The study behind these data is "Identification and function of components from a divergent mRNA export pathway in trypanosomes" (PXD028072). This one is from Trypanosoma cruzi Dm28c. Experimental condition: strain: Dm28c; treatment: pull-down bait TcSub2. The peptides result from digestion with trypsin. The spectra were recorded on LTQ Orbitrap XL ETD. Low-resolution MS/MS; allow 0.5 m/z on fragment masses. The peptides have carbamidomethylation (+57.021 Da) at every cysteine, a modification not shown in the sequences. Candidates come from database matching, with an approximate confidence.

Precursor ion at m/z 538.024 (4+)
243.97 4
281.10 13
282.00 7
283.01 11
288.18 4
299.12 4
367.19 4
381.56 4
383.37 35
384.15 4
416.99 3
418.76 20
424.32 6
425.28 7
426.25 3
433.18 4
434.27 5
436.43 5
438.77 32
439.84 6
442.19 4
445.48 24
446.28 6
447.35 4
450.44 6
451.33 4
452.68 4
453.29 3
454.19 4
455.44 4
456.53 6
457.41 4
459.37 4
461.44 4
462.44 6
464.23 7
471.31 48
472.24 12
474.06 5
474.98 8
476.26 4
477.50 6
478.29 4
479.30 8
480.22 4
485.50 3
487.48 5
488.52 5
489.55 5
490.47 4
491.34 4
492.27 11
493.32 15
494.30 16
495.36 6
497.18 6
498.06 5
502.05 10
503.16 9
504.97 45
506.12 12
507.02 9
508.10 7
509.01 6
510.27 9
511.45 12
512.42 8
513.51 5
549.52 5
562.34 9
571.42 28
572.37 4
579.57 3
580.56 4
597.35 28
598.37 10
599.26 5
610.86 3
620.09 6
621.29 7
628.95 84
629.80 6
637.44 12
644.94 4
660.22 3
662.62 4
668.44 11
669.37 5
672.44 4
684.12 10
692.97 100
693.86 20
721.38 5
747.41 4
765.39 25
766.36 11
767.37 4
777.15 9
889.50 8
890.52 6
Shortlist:
* RARPESEDVTDQPAATHIR: 99%
PTMs: none; Chemical formula: C88H145N31O32; Theoretical neutral mass: 2148.0672 Da; Explained intensity: 44%; Precursor neutral mass: 2148.067 Da; Residues whose order the peaks leave open: R1-D8, V9-T10, A15-T16, I18-R19
Identified fragments: b12(2+) at 692.97; b11(2+) at 628.95; b8(2+) at 471.31; y9(2+) at 504.97; y7(2+) at 383.37; b10(2+) at 571.42; y5 at 597.35; y7 at 765.39; y6 at 668.44; y7 M+1 at 766.36; y5 M+1 at 598.37; b10-18(2+) at 562.34; b14(2+) at 777.15; y3 at 425.28; y6 M+1 at 669.37; y2 at 288.18